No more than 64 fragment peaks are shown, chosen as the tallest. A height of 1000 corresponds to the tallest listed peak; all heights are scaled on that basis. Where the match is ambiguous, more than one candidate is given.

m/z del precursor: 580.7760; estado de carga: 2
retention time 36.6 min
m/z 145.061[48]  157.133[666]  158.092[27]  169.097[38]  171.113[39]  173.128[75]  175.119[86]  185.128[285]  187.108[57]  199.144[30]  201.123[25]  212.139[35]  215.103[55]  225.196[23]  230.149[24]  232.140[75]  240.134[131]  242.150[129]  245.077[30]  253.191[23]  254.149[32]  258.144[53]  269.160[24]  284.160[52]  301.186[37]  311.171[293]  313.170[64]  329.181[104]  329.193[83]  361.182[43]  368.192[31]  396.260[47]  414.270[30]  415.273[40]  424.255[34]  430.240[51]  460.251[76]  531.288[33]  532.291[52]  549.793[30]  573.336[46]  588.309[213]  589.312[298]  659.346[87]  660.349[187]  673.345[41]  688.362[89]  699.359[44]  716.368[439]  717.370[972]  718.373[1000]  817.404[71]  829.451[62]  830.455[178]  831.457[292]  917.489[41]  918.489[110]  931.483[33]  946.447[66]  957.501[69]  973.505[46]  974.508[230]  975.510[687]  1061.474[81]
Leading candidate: VDEEDIVEGR
Confidence: high, 90%
Lower-ranked matches: nothing close
Calculated monoisotopic mass: 1159.5357 Da
Backbone bonds with an ion: 9 of 9
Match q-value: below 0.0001
Observed mass: 1159.537 Da
Residues whose order the peaks leave open: none
Marked peaks:
- y1-NH3+, 158.092
- y1+, 175.119
- a2+, 187.108
- b2+, 215.103
- y2+, 232.140
- y3+, 361.182
- y4+, 460.251
- y5+, 573.336
- y6+, 688.362
- y7+, 817.404
- y8+, 946.447
- y9+, 1061.474
Looks chimeric with: ALGSIGAGTTPGR (2+, m/z 579.32): b2+ 185.128, b3+ 242.150, b4+ 329.181, y3+ 329.193, y4+ 430.240, y5+ 531.288, y6+ 588.309, y7+ 659.346, y8+ 716.368, y9+ 829.451, y11+ 973.505

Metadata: Sample conditions: organism: Arabidopsis thaliana; strain: Col-0; material: purified chloroplasts from rosette leaves; time: about 9 weeks after sowing; medium: potting mix, short day (10 h light); extract: PreOmics iST lysis, S-trap tryptic digest. enzyme=trypsin. The fragmentation method was HCD, and the measurements were made on Q Exactive HF.